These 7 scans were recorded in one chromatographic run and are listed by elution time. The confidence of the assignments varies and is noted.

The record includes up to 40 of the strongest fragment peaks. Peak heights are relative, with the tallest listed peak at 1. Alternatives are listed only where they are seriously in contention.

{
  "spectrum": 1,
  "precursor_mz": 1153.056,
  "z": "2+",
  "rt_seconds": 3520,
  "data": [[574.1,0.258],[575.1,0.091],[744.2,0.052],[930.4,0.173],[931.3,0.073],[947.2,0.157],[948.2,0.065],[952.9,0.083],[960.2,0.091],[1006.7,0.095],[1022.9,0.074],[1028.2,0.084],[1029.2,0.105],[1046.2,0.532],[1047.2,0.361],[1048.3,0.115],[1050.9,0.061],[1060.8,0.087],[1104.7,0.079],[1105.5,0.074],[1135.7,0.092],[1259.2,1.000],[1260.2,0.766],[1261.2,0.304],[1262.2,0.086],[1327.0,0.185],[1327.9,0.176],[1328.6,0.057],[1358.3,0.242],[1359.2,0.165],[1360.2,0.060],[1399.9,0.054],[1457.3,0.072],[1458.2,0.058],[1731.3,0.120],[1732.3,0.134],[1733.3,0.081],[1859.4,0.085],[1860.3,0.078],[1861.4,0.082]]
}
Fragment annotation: 574.1 = y5, 744.2 = y7 +GL, 960.2 = y9 +SE, 1259.2 = y12 +PSD, 1358.3 = y13 +V, 1457.3 = y14 +V, 1022.9 = y20++, 947.2 = b9, 1046.2 = b10 +V, 1731.3 = b17, 1028.2 = b10-H2O, 1029.2 = b10-NH3, 930.4 = y18++ or b9-NH3, 575.1 = y5 M+1, 948.2 = b9 M+1, 1047.2 = b10 M+1, 1260.2 = y12 M+1, 1359.2 = y13 M+1, 1458.2 = y14 M+1, 1732.3 = b17 M+1
Proposed sequence: LFGQPSSMVVPSDSEGLPSDQK
Estimated probability: 90%
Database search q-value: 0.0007

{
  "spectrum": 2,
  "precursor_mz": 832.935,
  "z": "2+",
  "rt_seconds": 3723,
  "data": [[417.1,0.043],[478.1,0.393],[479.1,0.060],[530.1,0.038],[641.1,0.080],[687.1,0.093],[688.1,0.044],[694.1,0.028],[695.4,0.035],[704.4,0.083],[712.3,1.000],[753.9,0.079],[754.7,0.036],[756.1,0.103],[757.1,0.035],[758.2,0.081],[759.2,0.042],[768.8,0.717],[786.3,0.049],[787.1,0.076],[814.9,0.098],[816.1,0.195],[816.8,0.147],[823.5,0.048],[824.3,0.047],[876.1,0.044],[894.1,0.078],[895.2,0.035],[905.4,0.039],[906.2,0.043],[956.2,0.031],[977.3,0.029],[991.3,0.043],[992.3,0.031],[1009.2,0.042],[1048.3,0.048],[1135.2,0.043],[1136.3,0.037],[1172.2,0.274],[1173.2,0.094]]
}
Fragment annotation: 417.1 = y3 +LER, 787.1 = y7, 991.3 = y9 +GF, 704.4 = y15++, 753.9 = y16++ +V, 1135.2 = b14, 712.3 = y6-H2O, 992.3 = y9 M+1, 1136.3 = b14 M+1
Proposed sequence: SAVGGGTGSGFGSLLLER
Estimated probability: 65%
Not ruled out: anything else 35%

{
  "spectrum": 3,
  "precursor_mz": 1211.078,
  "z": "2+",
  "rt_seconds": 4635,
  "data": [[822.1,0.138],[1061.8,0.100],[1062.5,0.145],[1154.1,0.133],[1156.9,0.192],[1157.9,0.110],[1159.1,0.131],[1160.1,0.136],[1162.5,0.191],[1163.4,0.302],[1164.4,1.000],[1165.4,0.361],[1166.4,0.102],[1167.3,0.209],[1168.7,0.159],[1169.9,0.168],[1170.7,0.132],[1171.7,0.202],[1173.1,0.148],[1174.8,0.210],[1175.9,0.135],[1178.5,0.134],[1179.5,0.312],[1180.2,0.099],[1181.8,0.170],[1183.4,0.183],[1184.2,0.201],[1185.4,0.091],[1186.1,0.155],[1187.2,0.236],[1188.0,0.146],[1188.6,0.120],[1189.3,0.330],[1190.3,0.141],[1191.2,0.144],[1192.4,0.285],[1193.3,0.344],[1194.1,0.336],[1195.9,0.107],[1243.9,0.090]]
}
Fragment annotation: 1164.4 = y11, 1165.4 = y11 M+1
Proposed sequence: DM(ox)LYNQTFNLDQVSFAAEGIK via the M+1 peak
Estimated probability: 15%
Not ruled out: DM(ox)LYNQTFNLDQVSFAAEGLK via the M+1 peak 15%; FRNFFSFDIALSHFC(cam)SRGGR 10%; anything else 60%

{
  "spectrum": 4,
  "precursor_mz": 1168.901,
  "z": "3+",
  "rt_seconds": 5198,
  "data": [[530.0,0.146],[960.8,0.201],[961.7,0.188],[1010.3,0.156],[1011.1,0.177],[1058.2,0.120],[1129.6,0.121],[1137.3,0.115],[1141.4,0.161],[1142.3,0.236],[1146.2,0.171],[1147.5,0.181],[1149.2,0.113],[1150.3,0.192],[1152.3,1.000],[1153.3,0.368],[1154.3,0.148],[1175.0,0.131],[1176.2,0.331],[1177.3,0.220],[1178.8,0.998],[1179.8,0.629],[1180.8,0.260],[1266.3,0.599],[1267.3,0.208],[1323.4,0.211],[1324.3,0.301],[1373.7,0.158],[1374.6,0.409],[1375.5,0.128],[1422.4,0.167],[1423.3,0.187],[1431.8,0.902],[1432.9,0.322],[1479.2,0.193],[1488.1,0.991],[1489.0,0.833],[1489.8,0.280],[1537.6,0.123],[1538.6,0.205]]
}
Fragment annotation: 960.8 = y17++, 1266.3 = y23++, 1374.6 = y25++ +TD, 1431.8 = y26++ +D, 1488.1 = y27++ +L, 1537.6 = y28++ +V, 1149.2 = b21++, 1479.2 = y27-H2O++
Proposed sequence: DSDLVLDTDGDPLEVGSEYYIHAAM(ox)LPQVIGR
Estimated probability: 90%
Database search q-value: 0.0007

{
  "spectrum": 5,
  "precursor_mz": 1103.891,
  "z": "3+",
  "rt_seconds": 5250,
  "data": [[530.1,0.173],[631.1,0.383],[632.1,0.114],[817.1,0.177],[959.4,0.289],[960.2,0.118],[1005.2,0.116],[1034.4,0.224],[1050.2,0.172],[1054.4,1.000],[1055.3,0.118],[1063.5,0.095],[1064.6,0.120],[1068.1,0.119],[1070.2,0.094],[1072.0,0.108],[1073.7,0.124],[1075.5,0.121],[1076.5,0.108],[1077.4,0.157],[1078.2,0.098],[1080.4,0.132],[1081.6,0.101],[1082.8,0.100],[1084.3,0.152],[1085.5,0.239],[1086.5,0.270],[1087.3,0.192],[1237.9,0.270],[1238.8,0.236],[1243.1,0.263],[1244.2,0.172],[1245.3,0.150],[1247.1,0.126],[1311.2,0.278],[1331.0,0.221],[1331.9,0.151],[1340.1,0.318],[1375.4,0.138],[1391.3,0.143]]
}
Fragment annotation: 530.1 = y4, 631.1 = y5 +T, 817.1 = y7 +SV, 1034.4 = b20++, 1247.1 = b24++, 1340.1 = b26++ +SV, 1237.9 = b24-H2O++, 1331.0 = b26-H2O++, 632.1 = y5 M+1
Proposed sequence: LIN(deam)EPVEGEGNLLSQLASAMPQTVSVTPEER
Estimated probability: 15%
Not ruled out: LINEPVEGEGNLLSQLASAMPQ(deam)TVSVTPEER 15%; LINEPVEGEGN(deam)LLSQLASAMPQTVSVTPEER 15%; LINEPVEGEGNLLSQ(deam)LASAMPQTVSVTPEER 5%; anything else 50%

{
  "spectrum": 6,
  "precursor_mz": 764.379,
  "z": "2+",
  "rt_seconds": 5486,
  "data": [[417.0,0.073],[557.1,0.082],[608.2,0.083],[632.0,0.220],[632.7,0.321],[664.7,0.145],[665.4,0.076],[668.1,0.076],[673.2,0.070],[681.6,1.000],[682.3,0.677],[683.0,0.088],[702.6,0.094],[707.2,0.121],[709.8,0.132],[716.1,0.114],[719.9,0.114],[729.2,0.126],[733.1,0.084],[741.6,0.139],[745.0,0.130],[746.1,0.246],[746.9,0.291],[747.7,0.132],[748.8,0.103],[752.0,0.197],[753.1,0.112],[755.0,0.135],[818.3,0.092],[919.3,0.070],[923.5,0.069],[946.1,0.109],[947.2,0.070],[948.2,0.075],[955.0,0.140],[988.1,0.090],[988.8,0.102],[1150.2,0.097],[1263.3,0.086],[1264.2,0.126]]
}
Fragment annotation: 818.3 = b8
Proposed sequence: LADSC(cam)TGLQGFLVF
Estimated probability: 60%
Not ruled out: anything else 40%

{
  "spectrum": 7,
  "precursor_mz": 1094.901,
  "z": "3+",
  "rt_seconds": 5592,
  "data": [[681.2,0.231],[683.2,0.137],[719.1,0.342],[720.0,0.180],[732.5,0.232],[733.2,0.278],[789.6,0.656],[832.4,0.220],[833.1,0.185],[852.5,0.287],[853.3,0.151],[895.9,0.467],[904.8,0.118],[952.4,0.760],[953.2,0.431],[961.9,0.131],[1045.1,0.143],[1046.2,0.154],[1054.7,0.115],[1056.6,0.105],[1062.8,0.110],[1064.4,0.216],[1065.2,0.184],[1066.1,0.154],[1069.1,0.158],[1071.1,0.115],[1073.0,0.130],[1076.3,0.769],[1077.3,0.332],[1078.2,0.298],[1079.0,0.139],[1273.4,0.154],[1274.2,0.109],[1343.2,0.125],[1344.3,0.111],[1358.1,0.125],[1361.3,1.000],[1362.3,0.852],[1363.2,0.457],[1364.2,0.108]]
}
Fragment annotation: 719.1 = y6, 832.4 = y7 +I, 1361.3 = y12, 681.2 = y12++, 733.2 = b16++, 789.6 = b17++ +L, 833.1 = b18++ +S, 904.8 = b20++ +GS, 961.9 = b21++ +L, 1064.4 = b12-H2O, 852.5 = b19-H2O++, 895.9 = b20-H2O++, 952.4 = b21-H2O++, 683.2 = a8 or b15++, 720.0 = y6 M+1, 1065.2 = b12-H2O M+1, 1362.3 = y12 M+1
Proposed sequence: TAN(-nh3)EPSAGTQAAVALVLSGSLPSPFTISQTDLR
Estimated probability: 25%
Not ruled out: TANEPSAGTQ(-nh3)AAVALVLSGSLPSPFTISQTDLR 10%; anything else 65%

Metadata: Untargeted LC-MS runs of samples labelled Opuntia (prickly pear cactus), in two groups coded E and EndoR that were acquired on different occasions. The digest was prepared with trypsin. Fragmentation mode: CID. Fragments were measured at unit resolution, so match them within 0.5 m/z.